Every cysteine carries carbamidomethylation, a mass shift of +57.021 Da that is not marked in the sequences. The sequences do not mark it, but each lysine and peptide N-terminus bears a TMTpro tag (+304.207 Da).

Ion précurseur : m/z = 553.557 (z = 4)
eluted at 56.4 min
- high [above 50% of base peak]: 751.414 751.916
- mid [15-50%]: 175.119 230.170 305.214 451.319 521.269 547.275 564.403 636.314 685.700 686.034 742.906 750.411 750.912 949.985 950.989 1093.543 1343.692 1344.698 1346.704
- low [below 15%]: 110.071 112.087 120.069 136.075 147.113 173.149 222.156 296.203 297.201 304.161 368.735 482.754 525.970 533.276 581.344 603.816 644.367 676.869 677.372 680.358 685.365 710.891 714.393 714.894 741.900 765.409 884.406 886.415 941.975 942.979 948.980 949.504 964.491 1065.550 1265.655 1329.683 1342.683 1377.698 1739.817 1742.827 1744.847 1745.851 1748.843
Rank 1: SEDYEKDKER
Assignment confidence: probable, 90%
PTMs: only the fixed ones | Molecular formula: C77[13C]21H158N18[15N]6O32 | Calculated mass: 2210.2001 Da | Residues whose order the peaks leave open: S1-D3, Y4-D7
Peak assignments: 175.12 = y1, 304.16 = y2, 368.74 = y3^2, 525.97 = y7^3, 636.31 = b3, 1343.69 = b6-17, 112.09 = imm(R-17), 136.08 = imm(Y), 305.21 = cleaved tag, 1344.70 = b6-17 M+1

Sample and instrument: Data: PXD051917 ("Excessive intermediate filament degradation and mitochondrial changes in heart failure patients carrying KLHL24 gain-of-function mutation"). The specimen is from Homo sapiens. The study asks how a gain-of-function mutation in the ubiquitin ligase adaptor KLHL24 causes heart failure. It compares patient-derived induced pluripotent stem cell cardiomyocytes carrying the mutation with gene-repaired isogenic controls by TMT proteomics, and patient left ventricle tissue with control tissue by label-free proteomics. Enzyme used for proteolysis: trypsin. Acquisition details: instrument Orbitrap Exploris 480, fragmentation HCD.